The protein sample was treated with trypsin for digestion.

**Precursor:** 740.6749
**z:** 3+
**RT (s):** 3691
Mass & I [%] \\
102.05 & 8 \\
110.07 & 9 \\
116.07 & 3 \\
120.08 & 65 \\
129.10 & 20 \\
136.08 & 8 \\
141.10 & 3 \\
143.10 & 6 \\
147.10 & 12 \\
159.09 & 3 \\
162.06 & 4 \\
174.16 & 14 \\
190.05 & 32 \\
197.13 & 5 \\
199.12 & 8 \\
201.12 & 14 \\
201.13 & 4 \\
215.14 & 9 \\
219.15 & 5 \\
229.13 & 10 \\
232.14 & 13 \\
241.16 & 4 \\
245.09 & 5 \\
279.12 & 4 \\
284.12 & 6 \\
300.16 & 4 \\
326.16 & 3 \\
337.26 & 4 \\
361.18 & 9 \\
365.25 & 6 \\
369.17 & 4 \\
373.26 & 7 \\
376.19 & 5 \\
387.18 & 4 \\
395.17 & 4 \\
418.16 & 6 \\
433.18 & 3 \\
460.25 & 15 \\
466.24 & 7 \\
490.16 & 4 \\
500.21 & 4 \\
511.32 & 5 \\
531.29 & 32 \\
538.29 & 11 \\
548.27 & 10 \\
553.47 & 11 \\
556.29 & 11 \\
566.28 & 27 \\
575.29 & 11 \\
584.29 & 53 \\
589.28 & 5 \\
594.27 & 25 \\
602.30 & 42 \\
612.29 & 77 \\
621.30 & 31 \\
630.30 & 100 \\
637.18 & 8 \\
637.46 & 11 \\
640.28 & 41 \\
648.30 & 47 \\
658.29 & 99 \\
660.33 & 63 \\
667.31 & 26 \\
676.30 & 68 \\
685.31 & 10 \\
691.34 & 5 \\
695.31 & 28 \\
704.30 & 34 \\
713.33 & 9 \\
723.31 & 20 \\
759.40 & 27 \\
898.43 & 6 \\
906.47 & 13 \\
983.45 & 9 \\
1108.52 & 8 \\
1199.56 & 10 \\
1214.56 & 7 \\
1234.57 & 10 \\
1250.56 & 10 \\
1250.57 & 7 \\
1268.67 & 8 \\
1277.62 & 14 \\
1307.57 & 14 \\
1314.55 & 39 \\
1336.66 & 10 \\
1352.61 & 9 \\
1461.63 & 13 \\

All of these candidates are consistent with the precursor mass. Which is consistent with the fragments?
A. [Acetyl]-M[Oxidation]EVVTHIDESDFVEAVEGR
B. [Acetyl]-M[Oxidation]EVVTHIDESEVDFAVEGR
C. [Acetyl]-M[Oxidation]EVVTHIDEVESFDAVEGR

Answer A: [Acetyl]-M[Oxidation]EVVTHIDESDFVEAVEGR. Matched b and y ions per candidate: 14 for A, 9 for B and 9 for C.

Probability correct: 0.99
Fragment annotation: 102.05 -> imm(E), 110.07 -> imm(H), 120.08 -> imm(F), 162.06 -> a1+, 190.05 -> b1+, 232.14 -> y2+, 300.16 -> int(VEA), 361.18 -> y3+, 369.17 -> b6-H2O++, 376.19 -> int(FVE), 418.16 -> b3+, 460.25 -> y4+, 531.29 -> y5+, 660.33 -> y6+, 691.34 -> b6-CH4SO+, 759.40 -> y7+, 906.47 -> y8+, 983.45 -> b8+, 1108.52 -> y10+, 1250.56 -> b11-CH4SO+, 1314.55 -> b11+, 1352.61 -> y12+, 1461.63 -> b12+